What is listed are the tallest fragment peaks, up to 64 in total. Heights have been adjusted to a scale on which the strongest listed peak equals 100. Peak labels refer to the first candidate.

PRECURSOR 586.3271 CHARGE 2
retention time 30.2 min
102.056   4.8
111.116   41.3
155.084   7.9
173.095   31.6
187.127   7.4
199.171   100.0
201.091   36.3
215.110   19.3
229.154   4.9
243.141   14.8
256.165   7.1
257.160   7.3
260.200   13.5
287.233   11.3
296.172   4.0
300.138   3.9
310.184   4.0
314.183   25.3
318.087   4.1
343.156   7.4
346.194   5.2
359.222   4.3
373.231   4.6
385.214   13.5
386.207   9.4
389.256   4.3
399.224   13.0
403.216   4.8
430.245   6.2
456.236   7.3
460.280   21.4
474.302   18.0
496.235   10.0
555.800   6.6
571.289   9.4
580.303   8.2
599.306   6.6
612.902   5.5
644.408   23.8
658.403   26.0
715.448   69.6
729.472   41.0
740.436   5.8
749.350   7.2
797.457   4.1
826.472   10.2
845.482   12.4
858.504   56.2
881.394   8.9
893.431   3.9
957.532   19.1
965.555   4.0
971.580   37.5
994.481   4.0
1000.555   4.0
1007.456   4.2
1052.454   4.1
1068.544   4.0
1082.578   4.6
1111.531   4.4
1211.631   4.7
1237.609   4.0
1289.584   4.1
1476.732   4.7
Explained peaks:
260.200 → y2
460.280 → y4
644.408 → y6
715.448 → y7
858.504 → y8
971.580 → y9
201.091 → b2
599.306 → b6
173.095 → a2
385.214 → int. ALAE
102.056 → immonium E
Leading candidate: AELE[+14.0157]AALAELK (strong, 90%)
Mods: methylation on E4; Elemental formula: C52H90N12O18; Calculated mass: 1170.6496 Da; Explained intensity: 35%; Cleavages seen: 7 of 10; Stretches of unproven order: A1-E2, A8-E9, L10-K11

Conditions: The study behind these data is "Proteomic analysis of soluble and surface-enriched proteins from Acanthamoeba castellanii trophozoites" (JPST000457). The sample: organism: Acanthamoeba castellanii; material: trophozoite cells; method: SDS-PAGE gel bands, nanoESI LC-MS/MS. The enzyme used for digestion was trypsin.